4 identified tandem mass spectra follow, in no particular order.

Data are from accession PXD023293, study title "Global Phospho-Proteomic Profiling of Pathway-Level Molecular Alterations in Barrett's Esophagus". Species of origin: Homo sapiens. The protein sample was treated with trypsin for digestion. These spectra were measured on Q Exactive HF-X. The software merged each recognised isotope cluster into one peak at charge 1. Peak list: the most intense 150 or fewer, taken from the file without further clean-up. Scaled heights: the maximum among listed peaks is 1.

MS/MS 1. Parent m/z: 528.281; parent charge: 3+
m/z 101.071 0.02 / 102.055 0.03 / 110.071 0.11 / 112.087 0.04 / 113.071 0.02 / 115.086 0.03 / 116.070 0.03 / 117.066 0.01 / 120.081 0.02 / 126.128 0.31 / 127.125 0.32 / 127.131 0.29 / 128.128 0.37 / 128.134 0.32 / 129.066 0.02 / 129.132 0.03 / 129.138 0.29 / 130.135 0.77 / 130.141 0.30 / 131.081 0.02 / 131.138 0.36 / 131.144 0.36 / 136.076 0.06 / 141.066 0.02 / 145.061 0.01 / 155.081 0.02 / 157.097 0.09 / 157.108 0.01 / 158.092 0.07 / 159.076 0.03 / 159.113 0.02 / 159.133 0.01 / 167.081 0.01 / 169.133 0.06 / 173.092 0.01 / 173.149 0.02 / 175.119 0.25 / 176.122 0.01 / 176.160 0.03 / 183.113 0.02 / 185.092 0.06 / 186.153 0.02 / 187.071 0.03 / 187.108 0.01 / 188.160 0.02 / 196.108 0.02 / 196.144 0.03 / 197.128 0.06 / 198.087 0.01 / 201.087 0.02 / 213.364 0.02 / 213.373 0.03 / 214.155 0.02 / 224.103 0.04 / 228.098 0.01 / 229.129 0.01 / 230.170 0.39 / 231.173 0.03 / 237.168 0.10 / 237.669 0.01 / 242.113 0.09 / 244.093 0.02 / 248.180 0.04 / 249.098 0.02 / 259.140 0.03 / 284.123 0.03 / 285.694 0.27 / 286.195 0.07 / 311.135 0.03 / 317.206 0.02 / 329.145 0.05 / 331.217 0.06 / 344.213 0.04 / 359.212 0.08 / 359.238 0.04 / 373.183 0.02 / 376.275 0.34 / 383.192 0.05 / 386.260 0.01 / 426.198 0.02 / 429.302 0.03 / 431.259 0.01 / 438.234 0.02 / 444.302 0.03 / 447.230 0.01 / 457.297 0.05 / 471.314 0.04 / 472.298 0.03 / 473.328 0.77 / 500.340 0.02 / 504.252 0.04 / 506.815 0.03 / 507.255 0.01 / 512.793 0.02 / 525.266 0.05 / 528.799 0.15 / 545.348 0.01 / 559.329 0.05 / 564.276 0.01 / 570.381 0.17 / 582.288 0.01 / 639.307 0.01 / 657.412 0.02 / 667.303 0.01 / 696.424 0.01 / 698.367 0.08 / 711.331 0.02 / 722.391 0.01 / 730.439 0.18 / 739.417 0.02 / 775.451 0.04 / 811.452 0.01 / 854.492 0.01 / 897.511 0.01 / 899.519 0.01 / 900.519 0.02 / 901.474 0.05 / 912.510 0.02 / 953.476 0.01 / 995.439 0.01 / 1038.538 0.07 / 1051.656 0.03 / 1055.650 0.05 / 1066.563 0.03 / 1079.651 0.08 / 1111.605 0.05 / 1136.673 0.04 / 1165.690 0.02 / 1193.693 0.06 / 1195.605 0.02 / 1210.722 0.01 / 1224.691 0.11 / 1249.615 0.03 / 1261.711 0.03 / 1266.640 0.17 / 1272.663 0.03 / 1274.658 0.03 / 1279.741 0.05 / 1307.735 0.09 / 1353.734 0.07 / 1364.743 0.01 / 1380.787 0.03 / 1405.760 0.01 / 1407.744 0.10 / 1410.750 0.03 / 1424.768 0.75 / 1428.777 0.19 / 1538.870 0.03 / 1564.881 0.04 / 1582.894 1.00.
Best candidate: SPGSPVGEGTGSPPK(+229.16)
Estimated confidence: confident, 99%
Other contenders: nothing close
Formula: C65[13C]4H112N17[15N]O24
Explained intensity: 52%
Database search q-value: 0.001
Source protein: Alpha-adducin (ADD1, P35611)
Interpreted peaks:
E immonium 102.055
reporter ion 126.128
reporter ion 127.125
reporter ion 127.131
reporter ion 128.128
reporter ion 128.134
reporter ion 129.132
reporter ion 129.138
reporter ion 130.135
reporter ion 130.141
reporter ion 131.138
reporter ion 131.144
a2 157.097
b2-18 167.081
b2 185.092
b3-18 224.103
intact tag 230.170
intact tag+i 231.173
y2^2 237.168
y2^2+i 237.669
b3 242.113
int. GEG 244.093
y3^2 285.694
y3^2+i 286.195
b4-18 311.135
b4 329.145
y1 376.275
int. PVGE 383.192
b5 426.198
int. PGSPV 438.234
y2 473.328
b6-18 507.255
b6 525.266
b7-18 564.276
y3 570.381
b7 582.288
y4 657.412
y5-18 696.424
b8 711.331
y7-18 854.492
b12-18 995.439

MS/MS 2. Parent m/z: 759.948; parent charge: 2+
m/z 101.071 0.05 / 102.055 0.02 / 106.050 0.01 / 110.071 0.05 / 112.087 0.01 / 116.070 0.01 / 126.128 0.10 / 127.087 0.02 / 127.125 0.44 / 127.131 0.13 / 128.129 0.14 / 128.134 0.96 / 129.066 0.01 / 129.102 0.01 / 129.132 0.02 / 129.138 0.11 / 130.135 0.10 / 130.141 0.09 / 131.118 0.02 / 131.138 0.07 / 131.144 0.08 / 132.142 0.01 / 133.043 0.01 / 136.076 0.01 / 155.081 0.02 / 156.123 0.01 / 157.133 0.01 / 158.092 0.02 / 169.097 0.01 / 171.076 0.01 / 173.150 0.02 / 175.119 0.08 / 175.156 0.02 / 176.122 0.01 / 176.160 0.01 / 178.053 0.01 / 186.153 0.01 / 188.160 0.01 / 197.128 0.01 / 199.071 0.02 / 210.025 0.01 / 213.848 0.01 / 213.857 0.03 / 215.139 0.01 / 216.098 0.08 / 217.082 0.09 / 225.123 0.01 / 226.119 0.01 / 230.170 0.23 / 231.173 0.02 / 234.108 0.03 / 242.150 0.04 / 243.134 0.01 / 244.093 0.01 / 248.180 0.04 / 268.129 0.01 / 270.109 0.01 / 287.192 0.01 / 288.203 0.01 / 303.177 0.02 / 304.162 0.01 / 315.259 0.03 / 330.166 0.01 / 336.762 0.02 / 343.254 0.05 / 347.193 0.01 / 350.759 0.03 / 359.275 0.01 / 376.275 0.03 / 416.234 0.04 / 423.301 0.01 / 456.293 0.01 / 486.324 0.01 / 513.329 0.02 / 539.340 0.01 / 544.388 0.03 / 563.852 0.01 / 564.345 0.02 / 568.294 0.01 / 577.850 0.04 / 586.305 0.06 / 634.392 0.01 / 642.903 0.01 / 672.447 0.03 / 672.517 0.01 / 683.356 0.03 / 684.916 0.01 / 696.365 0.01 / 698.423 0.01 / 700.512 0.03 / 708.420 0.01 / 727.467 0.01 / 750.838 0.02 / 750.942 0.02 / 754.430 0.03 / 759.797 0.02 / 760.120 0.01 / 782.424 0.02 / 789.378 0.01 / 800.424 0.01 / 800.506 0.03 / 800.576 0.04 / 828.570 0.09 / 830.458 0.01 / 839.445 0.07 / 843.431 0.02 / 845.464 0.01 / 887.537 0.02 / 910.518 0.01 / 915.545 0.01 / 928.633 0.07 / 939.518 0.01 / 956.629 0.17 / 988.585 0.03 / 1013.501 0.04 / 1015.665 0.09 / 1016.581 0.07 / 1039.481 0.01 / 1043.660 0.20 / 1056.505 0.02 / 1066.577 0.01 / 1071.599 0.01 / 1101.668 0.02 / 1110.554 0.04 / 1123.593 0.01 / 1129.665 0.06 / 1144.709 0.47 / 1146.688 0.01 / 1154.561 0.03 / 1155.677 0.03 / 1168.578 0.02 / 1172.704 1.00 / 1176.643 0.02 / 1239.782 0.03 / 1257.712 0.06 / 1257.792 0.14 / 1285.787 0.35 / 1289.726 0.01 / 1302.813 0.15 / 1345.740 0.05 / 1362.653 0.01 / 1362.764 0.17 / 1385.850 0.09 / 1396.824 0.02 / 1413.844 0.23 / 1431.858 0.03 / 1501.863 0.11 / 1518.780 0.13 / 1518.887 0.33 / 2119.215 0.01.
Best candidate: (+229.16)-LK(+229.16)QQSELQS
Estimated confidence: confident, 99%
Other contenders: nothing close
Formula: C60[13C]8H117N15[15N]2O21
Explained intensity: 73%
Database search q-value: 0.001
Interpreted peaks:
Q immonium 101.071
E immonium 102.055
y1 106.050
reporter ion 126.128
reporter ion 127.125
reporter ion 127.131
reporter ion 128.129
reporter ion 128.134
reporter ion 129.132
reporter ion 129.138
reporter ion 130.135
reporter ion 130.141
reporter ion 131.138
reporter ion 131.144
reporter ion+i 132.142
int. EL-28 215.139
y2-18 216.098
y2-17 217.082
int. EL-18 225.123
intact tag 230.170
intact tag+i 231.173
y2 234.108
int. LQ 242.150
int. EL 243.134
a1 315.259
y3-17 330.166
b1 343.254
y3 347.193
int. K(+229.16)Q 486.324
b5-18^2 513.329
b6-18^2 577.850
b7-18^2 634.392
a2 672.517
b8-18^2 698.423
b2 700.512
prec-18^2 750.942
a3 800.576
b3 828.570
a4 928.633
b4 956.629
a5 1015.665
b5 1043.660
a6 1144.709
b6-17 1155.677
b6 1172.704
y8 1176.643
a7 1257.792
b7 1285.787
a8 1385.850
b8-17 1396.824
b8 1413.844
prec 1518.887

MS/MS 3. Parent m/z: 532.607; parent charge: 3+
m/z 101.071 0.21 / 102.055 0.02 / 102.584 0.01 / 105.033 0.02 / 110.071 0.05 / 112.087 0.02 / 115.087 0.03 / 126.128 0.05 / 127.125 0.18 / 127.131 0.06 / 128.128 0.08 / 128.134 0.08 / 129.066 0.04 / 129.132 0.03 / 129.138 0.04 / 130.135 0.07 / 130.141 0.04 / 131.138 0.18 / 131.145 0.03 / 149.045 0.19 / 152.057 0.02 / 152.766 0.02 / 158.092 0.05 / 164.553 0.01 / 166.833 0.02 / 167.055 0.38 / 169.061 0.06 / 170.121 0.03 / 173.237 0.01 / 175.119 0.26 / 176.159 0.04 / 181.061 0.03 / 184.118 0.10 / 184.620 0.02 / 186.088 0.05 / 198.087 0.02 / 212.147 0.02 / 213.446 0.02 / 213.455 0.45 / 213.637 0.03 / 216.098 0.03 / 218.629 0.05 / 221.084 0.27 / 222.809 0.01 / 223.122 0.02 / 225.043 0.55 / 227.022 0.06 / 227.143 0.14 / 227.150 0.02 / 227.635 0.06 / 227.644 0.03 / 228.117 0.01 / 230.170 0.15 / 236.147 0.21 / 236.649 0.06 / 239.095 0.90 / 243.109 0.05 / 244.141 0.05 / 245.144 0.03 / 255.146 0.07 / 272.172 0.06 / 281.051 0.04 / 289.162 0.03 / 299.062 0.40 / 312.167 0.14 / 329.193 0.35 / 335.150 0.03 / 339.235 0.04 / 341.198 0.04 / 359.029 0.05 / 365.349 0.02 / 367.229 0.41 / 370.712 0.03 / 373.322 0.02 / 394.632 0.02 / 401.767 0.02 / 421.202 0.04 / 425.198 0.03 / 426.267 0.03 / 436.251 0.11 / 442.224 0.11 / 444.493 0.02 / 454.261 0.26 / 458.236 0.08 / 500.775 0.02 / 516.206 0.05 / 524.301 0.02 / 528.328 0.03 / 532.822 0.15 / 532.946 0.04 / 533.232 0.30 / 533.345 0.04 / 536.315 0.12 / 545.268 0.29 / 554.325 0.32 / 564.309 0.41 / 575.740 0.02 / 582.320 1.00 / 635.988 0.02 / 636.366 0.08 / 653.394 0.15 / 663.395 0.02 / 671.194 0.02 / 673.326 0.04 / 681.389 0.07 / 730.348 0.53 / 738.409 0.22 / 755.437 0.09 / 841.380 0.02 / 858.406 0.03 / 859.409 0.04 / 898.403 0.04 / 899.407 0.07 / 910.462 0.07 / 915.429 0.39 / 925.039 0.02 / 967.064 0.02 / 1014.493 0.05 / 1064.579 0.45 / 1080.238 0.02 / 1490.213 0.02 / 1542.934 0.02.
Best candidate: (+229.16)-HSQVGQGQSEGPR
Estimated confidence: confident, 99%
Other contenders: nothing close
Formula: C62[13C]4H107N22[15N]O23
Explained intensity: 53%
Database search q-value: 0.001
Source protein: Filaggrin (FLG, P20930)
Interpreted peaks:
Q immonium 101.071
E immonium 102.055
H immonium 110.071
R-17 immonium 112.087
reporter ion 126.128
reporter ion 127.125
reporter ion 127.131
reporter ion 128.128
reporter ion 128.134
reporter ion 129.132
reporter ion 129.138
reporter ion 130.135
reporter ion 130.141
reporter ion 131.138
reporter ion 131.145
y1-17 158.092
y1 175.119
b1^2 184.118
b1^2+i 184.620
int. GQ 186.088
int. SQ-18 198.087
int. SQ 216.098
b2-18^2 218.629
b2^2 227.635
intact tag 230.170
int. GQG 243.109
y2-17 255.146
y2 272.172
y3-17 312.167
y3 329.193
a1 339.235
b4^2 341.198
b1 367.229
a2 426.267
b2-18 436.251
b2 454.261
y4 458.236
y5 545.268
a3 554.325
b3-18 564.309
b3 582.320
a4 653.394
y6 673.326
b4 681.389
y7 730.348
b5 738.409
y8-17 841.380
y8 858.406
y9-17 898.403
y9 915.429
y10 1014.493

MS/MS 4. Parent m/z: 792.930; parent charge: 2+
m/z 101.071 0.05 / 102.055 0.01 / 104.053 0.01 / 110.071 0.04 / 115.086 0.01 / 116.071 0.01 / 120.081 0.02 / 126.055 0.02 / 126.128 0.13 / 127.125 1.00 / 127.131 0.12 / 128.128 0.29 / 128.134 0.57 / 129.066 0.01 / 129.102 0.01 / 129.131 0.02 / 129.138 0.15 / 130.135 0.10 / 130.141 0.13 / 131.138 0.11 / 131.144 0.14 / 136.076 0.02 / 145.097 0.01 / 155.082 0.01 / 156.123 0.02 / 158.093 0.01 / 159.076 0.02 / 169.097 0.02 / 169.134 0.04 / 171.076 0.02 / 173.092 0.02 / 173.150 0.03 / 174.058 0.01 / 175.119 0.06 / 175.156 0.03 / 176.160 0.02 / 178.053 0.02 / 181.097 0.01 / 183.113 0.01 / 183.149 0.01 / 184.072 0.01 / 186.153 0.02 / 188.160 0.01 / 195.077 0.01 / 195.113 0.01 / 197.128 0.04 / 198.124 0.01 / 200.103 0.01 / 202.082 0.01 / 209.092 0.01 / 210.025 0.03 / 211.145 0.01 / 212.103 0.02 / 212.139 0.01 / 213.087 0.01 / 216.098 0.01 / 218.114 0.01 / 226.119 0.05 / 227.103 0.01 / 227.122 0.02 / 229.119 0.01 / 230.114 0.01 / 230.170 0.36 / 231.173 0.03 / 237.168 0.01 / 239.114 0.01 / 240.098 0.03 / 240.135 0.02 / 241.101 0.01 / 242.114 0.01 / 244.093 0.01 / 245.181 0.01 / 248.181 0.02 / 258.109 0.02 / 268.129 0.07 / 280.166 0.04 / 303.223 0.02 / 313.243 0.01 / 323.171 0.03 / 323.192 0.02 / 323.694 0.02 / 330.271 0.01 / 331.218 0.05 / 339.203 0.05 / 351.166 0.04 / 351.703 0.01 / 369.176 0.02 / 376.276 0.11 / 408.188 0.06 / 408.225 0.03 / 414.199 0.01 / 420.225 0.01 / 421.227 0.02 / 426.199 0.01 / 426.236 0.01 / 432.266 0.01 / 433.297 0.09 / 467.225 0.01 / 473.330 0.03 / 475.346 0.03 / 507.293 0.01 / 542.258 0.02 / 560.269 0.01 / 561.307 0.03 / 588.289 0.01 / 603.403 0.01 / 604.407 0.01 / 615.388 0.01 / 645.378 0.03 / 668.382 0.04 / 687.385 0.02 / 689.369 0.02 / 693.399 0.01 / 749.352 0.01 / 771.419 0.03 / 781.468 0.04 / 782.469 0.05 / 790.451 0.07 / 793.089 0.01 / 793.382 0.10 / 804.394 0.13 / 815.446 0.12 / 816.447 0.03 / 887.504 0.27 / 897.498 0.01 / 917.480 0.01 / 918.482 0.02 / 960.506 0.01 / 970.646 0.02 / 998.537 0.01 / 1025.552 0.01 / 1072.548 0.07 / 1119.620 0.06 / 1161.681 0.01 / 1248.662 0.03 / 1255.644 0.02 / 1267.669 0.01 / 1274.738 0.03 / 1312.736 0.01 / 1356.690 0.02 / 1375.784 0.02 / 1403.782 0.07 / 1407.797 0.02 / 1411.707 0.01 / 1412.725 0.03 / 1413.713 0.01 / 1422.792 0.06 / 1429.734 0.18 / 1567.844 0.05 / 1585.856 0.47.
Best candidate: (+229.16)-TTEQDLK(+229.16)EY
Estimated confidence: probable, 90%
Other contenders: nothing close
Formula: C64[13C]8H115N13[15N]2O24
Explained intensity: 50%
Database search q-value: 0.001
Source protein: TAR DNA-binding protein 43 (TARDBP, Q13148)
Interpreted peaks:
Q immonium 101.071
E immonium 102.055
reporter ion 126.128
reporter ion 127.125
reporter ion 127.131
reporter ion 128.128
reporter ion 128.134
reporter ion 129.131
reporter ion 129.138
reporter ion 130.135
reporter ion 130.141
reporter ion 131.138
reporter ion 131.144
Y immonium 136.076
intact tag 230.170
intact tag+i 231.173
a1 303.223
b1 331.218
b2 432.266
b3 561.307
y3 668.382
b4 689.369
y4 781.468
b5 804.394
b6 917.480
b7 1274.738
a8 1375.784
b8 1403.782